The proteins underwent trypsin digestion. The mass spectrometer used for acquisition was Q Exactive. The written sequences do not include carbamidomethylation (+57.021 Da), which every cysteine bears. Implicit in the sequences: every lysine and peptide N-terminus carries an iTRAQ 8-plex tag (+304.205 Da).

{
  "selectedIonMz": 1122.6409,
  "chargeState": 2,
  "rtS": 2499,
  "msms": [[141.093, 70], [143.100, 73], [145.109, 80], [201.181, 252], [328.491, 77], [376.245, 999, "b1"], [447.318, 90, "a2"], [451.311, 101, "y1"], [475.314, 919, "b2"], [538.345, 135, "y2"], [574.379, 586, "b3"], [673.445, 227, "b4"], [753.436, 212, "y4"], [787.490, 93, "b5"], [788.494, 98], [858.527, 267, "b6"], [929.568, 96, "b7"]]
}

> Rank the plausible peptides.
AVVVNAAQLASYSQSK
Confidence: 99%

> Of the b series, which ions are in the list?
b1, b2, b3, b4, b5, b6 and b7.

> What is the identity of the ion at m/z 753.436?
m/z 753.436 is labelled y4, which refers to the last 4 residues (SQSK), charge 1+.

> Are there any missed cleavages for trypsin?
None were missed.